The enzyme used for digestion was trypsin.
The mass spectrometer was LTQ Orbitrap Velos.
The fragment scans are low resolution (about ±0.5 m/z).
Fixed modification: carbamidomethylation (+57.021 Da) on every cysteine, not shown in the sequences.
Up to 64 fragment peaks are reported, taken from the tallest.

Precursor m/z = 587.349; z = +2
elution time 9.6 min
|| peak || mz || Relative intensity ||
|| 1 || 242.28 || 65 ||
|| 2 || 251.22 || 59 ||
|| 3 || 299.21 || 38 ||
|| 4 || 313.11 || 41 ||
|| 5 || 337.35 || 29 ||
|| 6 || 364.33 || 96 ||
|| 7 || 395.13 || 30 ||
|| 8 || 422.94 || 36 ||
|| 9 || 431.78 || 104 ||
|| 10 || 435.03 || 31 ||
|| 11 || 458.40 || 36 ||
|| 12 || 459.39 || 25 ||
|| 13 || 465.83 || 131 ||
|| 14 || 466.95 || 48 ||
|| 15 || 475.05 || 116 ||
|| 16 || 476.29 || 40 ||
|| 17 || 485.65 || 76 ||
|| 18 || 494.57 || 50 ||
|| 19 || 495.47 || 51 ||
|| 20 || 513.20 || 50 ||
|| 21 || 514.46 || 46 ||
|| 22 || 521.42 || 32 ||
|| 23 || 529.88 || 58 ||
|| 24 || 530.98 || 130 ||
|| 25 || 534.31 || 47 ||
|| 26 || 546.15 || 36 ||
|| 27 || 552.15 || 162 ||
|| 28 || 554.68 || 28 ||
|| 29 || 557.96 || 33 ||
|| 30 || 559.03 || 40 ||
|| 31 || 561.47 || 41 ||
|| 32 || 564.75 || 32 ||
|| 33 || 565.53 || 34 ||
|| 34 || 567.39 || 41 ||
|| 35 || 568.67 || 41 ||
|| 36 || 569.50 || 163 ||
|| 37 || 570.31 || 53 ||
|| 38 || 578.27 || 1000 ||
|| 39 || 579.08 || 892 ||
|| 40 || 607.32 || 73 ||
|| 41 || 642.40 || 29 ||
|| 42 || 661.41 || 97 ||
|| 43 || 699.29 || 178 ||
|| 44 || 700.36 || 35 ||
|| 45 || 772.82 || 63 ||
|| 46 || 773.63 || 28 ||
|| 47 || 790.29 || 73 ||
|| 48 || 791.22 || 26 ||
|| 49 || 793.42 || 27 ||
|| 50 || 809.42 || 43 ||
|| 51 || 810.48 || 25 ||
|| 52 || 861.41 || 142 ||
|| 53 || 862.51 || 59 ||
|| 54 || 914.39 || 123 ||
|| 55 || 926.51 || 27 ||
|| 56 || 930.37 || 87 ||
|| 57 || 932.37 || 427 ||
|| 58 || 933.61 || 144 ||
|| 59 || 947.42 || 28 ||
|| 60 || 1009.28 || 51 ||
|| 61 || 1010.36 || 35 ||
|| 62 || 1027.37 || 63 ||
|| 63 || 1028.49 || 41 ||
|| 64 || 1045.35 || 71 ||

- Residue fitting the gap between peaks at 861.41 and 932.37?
  Taking the difference yields 70.96, in agreement with alanine (A), residue mass 71.04.

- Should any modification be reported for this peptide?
  No, there is none to report.

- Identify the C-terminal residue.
  Lysine, i.e. K.

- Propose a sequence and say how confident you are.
  LKAAEADSKLK
Confidence in the match: very high
Close rivals: -

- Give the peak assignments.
  y4 475.05 | y6 661.41 | y7 790.29 | y8 861.41 | y9 932.37 | y10^2 530.98 | b3 313.11 | b5 513.20 | b7 699.29 | b9 914.39 | prec-H2O^2 578.27 | b7 13C 700.36 | y7 13C 791.22 | y8 13C 862.51

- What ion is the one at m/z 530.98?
  That peak, m/z 530.98, is y10^2: the last 10 residues (KAAEADSKLK), charge 2+.

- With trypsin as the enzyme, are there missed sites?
  Missed cleavage count: 2; located after K2 and K9.

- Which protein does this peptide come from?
  Metastasis-associated protein MTA2 (MTA2, O94776), residues 322 to 332.